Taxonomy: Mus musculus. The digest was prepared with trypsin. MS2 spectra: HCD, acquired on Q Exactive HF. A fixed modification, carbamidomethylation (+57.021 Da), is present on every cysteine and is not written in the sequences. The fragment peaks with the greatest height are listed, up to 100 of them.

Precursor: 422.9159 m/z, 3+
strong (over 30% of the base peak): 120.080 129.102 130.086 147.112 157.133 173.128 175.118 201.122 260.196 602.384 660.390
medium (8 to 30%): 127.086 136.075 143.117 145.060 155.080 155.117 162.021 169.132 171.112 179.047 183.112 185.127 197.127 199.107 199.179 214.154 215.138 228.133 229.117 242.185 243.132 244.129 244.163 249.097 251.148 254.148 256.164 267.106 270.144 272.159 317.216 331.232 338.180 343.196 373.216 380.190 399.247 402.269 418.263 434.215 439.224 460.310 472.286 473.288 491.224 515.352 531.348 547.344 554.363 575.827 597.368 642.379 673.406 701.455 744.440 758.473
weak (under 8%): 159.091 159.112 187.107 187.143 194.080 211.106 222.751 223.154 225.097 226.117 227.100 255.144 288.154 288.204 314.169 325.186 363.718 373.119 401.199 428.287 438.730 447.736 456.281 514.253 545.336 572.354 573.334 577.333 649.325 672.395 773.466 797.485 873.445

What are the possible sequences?
VQIEHISSLIK [fairly high]

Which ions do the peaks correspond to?
147.112 = y(1); 260.196 = y(2); 187.143 = y(3)++; 460.310 = y(4); 547.344 = y(5); 797.485 = y(7); 399.247 = y(7)++; 228.133 = b(2); 447.736 = b(8)++; 129.102 = y(1)-H2O; 130.086 = y(1)-NH3; 242.185 = y(2)-H2O; 575.827 = y(10)-NH3++; 211.106 = b(2)-NH3; 438.730 = b(8)-H2O++; 439.224 = b(8)-NH3++

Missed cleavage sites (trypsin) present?
Missed cleavages: none.

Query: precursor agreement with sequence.
Since the calculated m/z is 422.9187, the error works out to -6.7 ppm.